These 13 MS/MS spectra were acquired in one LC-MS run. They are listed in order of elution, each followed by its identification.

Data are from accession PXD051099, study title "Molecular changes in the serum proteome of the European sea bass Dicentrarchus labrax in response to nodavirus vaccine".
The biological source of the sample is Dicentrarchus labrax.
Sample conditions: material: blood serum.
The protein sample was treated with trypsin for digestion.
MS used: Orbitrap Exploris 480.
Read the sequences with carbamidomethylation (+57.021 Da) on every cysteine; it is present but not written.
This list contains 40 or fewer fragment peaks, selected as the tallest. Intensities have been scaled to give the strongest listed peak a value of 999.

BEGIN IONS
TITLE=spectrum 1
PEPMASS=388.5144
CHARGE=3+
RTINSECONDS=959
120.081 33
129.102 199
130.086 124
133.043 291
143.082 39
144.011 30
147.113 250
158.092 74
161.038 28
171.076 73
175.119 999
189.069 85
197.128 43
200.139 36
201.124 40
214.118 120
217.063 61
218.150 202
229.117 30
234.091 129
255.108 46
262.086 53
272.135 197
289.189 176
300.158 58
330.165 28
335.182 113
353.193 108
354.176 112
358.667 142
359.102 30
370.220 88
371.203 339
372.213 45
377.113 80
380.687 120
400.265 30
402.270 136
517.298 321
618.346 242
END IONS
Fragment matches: y1 (175.119); y3 (400.265); b3 (377.113); y1-NH3 (158.092); y4-NH3++ (272.135); b3-H2O (359.102); C(cam) immonium (133.043)
Best hit: SCENLCPKR
Probability correct: 85%
Precursor error: -0.8 ppm

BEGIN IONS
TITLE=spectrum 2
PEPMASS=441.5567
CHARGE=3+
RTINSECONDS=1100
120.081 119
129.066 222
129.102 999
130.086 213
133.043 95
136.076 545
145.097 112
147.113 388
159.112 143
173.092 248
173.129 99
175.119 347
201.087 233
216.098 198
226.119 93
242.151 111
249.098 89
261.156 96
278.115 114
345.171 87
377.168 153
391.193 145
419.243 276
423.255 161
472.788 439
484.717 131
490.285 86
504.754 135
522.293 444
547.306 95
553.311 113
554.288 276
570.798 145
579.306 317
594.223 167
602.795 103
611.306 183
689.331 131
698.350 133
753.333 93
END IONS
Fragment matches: y1 (147.113); y2 (261.156); y6 (753.333); y6++ (377.168); y8++ (504.754); y9++ (554.288); y10++ (611.306); b2 (216.098); y1-H2O (129.102); y1-NH3 (130.086); y3-NH3++ (173.092); y6-CH4SO (689.331); y6-CH4SO++ (345.171); y10-CH4SO++ (579.306); y10-NH3++ (602.795); b5-NH3 (553.311)
Best hit: TNVRVPM[+15.9949]M[+15.9949]TNK
Probability correct: 99%
Precursor error: +0.0 ppm

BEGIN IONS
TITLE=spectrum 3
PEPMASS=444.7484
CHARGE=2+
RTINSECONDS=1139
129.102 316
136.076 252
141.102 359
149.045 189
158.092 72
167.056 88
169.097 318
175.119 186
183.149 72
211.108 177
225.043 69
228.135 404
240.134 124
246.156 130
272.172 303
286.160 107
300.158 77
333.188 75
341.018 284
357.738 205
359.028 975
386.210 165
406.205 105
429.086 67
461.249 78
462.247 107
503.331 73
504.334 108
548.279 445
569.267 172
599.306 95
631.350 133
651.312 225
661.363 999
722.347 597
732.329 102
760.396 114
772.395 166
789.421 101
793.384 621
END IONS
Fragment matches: y1 (175.119); y3 (333.188); y4 (461.249); y5 (548.279); y6 (661.363); y7 (789.421); b2 (228.135); y1-NH3 (158.092); y7-NH3 (772.395); y7-H2O++ (386.210); b2-NH3 (211.108)
Best hit: VQLSQTGR
Probability correct: 99%
Precursor error: -0.3 ppm
Likely interfering peptide: RFGTHYYSSGR, 3+, precursor 444.21. Ions: y4 (406.205); b4 (462.247); y5 (569.267); b5 (599.306); y6 (732.329)

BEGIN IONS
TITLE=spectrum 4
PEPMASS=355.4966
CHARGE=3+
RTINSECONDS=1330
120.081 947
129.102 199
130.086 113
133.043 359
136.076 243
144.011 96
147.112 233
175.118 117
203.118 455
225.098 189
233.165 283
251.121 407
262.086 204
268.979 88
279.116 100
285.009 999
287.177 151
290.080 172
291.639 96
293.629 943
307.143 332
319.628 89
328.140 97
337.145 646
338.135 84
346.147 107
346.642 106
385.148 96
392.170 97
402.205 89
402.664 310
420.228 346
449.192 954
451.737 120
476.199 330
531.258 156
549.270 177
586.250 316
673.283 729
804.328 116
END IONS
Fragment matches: y1 (175.118); y3 (392.170); y4 (449.192); y4++ (225.098); y5 (586.250); y5++ (293.629); y6 (673.283); y6++ (337.145); y7 (804.328); y7++ (402.664); y8++ (476.199); y6-H2O++ (328.140); a2 (233.165); internal FM-CO (251.121); internal FM (279.116); F immonium (120.081); C(cam) immonium (133.043)
Best hit: LFMSHGGCR
Probability correct: 99%
Precursor error: -1.1 ppm

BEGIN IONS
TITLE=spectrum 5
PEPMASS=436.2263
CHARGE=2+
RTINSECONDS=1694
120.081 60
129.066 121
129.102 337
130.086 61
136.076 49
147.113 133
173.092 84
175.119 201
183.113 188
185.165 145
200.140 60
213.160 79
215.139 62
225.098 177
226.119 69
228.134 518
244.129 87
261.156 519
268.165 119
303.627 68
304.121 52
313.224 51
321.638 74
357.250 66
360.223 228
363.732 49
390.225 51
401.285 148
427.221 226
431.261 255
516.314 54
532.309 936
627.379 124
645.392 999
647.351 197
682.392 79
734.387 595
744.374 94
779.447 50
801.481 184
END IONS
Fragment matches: y1 (175.119); y3 (401.285); y4 (516.314); y5 (647.351); y6 (734.387); b2 (225.098); precursor-H2O++ (427.221)
Best hit: HSMDLLR
Probability correct: 99%
Precursor error: -0.1 ppm
Likely interfering peptide: AGVLTAVNK, 2+, precursor 436.76. Ions: b2 (129.066); y1 (147.113); b3 (228.134); y2 (261.156); y3 (360.223); y4 (431.261); y5 (532.309); y6 (645.392); y8 (801.481)

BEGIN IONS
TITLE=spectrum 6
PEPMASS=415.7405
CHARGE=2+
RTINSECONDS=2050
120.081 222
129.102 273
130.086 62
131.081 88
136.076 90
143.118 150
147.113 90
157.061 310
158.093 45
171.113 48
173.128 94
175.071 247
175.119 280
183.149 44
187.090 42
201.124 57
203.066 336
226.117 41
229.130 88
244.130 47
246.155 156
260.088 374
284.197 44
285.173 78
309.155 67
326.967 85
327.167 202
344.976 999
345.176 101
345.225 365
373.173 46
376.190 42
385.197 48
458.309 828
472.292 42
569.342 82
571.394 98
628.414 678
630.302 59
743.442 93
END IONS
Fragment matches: y1 (175.119); y2 (246.155); y3 (345.225); y4 (458.309); y5 (571.394); y6 (628.414); y7 (743.442); b2 (203.066); b3 (260.088); b4 (373.173); y1-NH3 (158.093); y2-NH3 (229.130); a2 (175.071); a4 (345.176); internal GL-CO (143.118); internal GL (171.113); internal GLL (284.197)
Best hit: SDGLLVAR
Probability correct: 99%
Precursor error: +0.8 ppm

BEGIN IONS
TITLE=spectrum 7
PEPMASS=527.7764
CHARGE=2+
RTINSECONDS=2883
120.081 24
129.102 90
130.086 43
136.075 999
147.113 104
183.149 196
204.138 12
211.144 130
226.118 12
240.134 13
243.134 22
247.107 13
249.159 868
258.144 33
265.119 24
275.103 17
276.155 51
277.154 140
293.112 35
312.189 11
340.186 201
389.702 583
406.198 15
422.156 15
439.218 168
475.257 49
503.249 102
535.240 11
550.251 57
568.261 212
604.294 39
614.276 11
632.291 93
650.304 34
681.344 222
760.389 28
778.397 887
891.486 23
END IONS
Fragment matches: y1 (147.113); y2 (276.155); y3 (439.218); y4 (568.261); y5 (681.344); y6 (778.397); y6++ (389.702); y7 (891.486); b2 (277.154); y1-H2O (129.102); y1-NH3 (130.086); y2-H2O (258.144); y4-H2O (550.251); y6-H2O (760.389); a2 (249.159); internal LP-CO (183.149); internal LP (211.144); internal LE (243.134); internal EY-CO (265.119); internal EY-H2O (275.103); internal EY (293.112); internal PLE (340.186); internal LEY (406.198); internal EYE (422.156); internal PLEY (503.249); internal LEYE (535.240); internal PLEYE (632.291); Y immonium (136.075)
Best hit: YLPLEYEK
Probability correct: 99%
Precursor error: -0.0 ppm

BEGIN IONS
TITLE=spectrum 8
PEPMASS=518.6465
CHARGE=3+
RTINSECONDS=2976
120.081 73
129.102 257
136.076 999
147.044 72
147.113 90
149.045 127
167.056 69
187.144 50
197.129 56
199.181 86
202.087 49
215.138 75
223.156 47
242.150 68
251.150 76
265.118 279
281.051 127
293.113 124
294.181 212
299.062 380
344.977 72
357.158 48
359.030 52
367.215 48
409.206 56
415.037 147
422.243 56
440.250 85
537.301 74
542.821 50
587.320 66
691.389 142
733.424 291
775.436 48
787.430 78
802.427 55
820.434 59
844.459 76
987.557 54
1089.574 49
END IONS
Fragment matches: y1 (147.113); y6 (775.436); y9++ (542.821); y1-H2O (129.102)
Best hit: VKLEPIVEELRTK
Probability correct: 90%
Precursor error: -0.8 ppm

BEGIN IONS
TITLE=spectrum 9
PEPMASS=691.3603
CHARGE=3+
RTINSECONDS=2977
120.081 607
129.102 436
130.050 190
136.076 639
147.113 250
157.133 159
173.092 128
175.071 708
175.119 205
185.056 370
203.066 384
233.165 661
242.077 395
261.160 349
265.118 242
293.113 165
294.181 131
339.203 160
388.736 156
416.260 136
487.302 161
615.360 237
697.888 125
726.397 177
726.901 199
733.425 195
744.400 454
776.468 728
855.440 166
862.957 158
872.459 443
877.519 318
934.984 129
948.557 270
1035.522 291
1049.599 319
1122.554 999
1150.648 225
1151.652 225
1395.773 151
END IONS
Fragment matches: y1 (147.113); y2 (294.181); y6 (733.425); b2 (293.113); b7 (855.440); y1-H2O (129.102); a2 (265.118); F immonium (120.081); Y immonium (136.076)
Best hit: YELQIHAQPMQPVKDFK
Probability correct: 90%
Precursor error: +1.4 ppm
Likely interfering peptide: LFSYQEQALQR, 2+, precursor 691.86. Ions: y1 (175.119); b2 (261.160); y3 (416.260); y4 (487.302); y5 (615.360); y6 (744.400); y7 (872.459); y8 (1035.522); y9 (1122.554)

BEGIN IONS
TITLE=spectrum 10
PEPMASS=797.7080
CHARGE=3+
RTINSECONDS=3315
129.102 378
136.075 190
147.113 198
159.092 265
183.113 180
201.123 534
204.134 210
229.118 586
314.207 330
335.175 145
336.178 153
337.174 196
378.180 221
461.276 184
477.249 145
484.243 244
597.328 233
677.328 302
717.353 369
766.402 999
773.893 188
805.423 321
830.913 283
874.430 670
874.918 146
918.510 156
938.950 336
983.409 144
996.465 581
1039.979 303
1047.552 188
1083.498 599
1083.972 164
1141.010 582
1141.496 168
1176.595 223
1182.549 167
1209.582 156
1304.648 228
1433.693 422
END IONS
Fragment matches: y1 (147.113); y2 (204.134); y9 (996.465); y10 (1182.549); b8 (983.409); b10 (1209.582); y1-H2O (129.102); W immonium (159.092)
Best hit: HLVTCPDCLLWTDDSVM[+15.9949]KGK
Probability correct: 90%
Precursor error: -2.0 ppm
Likely interfering peptide: IDSSDESNIEQEEIKAEVCAK, 3+, precursor 798.70. Ions: b2 (229.118); y3 (378.180); y4 (477.249); y6 (677.328); y7 (805.423); y8 (918.510); y9 (1047.552); y10 (1176.595); y11 (1304.648); y12 (1433.693)

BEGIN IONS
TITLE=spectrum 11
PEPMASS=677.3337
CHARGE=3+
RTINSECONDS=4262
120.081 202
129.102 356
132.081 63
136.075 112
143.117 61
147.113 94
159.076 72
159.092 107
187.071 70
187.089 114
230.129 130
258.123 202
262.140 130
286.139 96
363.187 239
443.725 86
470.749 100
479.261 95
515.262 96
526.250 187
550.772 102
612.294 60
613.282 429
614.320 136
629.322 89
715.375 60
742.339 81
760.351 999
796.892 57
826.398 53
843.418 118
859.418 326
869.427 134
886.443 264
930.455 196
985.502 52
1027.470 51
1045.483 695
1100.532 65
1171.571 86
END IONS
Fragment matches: y1 (147.113); y2 (262.140); y3 (363.187); y4 (526.250); y5 (613.282); y6 (760.351); y7 (859.418); y8 (930.455); y9 (1045.483); b2 (258.123); b4 (515.262); b6 (715.375); b8 (886.443); b8++ (443.725); b9 (985.502); b10 (1100.532); b10++ (550.772); b11 (1171.571); y1-H2O (129.102); y6-H2O (742.339); y9-H2O (1027.470); a2 (230.129); internal DA-CO (159.076); internal DA (187.071); internal VDA (286.139); F immonium (120.081); Y immonium (136.075); W immonium (159.092)
Best hit: AWKEVTNGVDAVFSYTDK
Probability correct: 99%
Precursor error: -0.0 ppm

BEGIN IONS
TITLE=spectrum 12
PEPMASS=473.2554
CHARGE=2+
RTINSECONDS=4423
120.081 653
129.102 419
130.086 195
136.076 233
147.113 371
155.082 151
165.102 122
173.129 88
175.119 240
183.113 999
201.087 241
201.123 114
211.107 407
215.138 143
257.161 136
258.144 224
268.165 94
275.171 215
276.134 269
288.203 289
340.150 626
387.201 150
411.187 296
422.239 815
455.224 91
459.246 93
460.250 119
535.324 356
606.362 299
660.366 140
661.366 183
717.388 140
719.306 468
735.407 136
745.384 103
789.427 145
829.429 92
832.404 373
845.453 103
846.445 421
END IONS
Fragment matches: y1 (147.113); y2 (275.171); y3 (422.239); y4 (535.324); y4++ (268.165); y5 (606.362); y6 (735.407); b2 (211.107); b3 (340.150); b4 (411.187); y1-H2O (129.102); y1-NH3 (130.086); y2-H2O (257.161); y2-NH3 (258.144); y6-H2O (717.388); a2 (183.113); internal EA (201.087); internal FQ (276.134); F immonium (120.081)
Best hit: [-17.0265]-QVEAIFQK
Probability correct: 99%
Precursor error: -0.5 ppm

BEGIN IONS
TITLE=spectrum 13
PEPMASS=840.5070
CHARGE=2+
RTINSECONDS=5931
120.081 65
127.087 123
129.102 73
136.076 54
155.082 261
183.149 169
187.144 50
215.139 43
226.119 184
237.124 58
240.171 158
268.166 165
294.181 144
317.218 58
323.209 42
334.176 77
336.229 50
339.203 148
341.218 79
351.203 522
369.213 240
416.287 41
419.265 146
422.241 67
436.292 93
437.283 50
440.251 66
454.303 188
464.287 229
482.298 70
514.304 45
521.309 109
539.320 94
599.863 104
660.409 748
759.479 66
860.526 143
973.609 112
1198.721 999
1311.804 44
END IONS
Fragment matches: y3 (317.218); y4 (416.287); y6 (660.409); y7 (759.479); y8 (860.526); y9 (973.609); y11 (1198.721); y11++ (599.863); y12 (1311.804); b2 (155.082); b3 (268.166); b4 (369.213); b5 (482.298); y1-H2O (129.102); b4-H2O (351.203); b5-H2O (464.287); a2 (127.087); a3 (240.171); a4 (341.218); a5 (454.303); internal IT-CO (187.144); internal IT (215.139); internal PQ (226.119); internal IPQ (339.203); internal TIPQ (440.251); internal PFVGL (514.304); internal PQITV (539.320); F immonium (120.081)
Best hit: GPITIPQITVPFVGLK
Probability correct: 99%
Precursor error: -1.6 ppm